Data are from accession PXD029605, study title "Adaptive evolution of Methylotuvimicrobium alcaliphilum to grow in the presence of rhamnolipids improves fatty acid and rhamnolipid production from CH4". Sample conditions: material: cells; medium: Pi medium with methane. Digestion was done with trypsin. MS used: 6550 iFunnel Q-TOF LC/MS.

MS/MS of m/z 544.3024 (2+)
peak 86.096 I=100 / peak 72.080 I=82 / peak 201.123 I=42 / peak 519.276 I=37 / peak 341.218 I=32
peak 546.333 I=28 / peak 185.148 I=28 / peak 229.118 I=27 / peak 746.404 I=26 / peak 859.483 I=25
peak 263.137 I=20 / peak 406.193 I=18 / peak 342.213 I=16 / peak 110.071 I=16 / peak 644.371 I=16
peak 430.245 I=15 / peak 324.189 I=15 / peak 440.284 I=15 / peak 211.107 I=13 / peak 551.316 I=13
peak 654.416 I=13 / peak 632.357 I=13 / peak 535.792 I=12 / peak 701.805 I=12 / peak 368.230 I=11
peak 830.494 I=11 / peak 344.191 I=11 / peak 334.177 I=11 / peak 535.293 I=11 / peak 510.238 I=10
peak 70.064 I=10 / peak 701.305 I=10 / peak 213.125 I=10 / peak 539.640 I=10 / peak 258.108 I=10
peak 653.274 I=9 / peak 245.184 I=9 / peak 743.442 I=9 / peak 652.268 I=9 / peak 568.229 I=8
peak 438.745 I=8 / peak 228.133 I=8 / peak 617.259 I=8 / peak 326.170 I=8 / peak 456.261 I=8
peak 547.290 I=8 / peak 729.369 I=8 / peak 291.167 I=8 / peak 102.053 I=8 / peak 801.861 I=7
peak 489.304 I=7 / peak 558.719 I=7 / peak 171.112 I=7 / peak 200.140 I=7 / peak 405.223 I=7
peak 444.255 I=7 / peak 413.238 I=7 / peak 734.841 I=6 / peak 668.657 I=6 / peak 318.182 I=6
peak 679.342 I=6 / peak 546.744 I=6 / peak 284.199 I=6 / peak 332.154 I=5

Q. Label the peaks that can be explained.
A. 291.17 y3, 406.19 y4, 519.28 y5, 632.36 y6, 746.40 y7, 859.48 y8, 430.25 y8²⁺, 229.12 b2, 729.37 y7-NH3, 211.11 b2-H2O, 324.19 b3-H2O, 551.32 b5-H2O, 102.05 a1, 201.12 a2, 535.29 p-H2O²⁺, 535.79 p-NH3²⁺, 200.14 int. IN-CO, 228.13 int. IN, 341.22 int. INL, 440.28 int. VINL, 72.08 imm V, 86.10 imm L/I

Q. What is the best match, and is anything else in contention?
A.
- EVINLLDSGK 0.99